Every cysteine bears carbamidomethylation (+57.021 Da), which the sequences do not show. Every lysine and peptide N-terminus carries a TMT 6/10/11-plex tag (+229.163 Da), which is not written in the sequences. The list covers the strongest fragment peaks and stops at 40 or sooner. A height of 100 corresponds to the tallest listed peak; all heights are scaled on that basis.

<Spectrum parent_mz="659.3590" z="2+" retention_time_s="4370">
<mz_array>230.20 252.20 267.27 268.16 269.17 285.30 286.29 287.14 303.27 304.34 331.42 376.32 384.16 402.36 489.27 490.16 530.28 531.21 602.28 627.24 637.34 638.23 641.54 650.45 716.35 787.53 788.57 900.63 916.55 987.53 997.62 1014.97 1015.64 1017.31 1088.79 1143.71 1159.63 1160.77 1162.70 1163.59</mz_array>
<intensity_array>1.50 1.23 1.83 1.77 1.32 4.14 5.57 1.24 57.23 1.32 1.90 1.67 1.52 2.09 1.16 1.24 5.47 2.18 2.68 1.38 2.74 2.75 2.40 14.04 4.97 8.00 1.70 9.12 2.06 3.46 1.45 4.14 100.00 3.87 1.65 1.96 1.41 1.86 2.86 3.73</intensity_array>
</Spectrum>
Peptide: TAQWAIDQR (99%)
PTMs: only the fixed ones; Calculated mass: 1316.7040 Da; Precursor mass error: -0.4 ppm; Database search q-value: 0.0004; Precursor neutral mass: 1316.703 Da
Peaks accounted for:
602.28: y5
916.55: y7
402.36: b2
530.28: b3
716.35: b4
787.53: b5
900.63: b6
1015.64: b7
1143.71: b8
285.30: y2-H2O
286.29: y2-NH3
997.62: b7-H2O
303.27: y2 or a1
650.45: precursor-H2O++
531.21: b3 13C

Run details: Sample: Paratrimastix pyriformis. Sample conditions: material: cells; tmt channels: differential centrifugation subcellular fractions (LOPIT). The protein sample was treated with trypsin for digestion. Run on Orbitrap Fusion, fragmented with CID. MS2 resolution: low (0.5 m/z tolerance).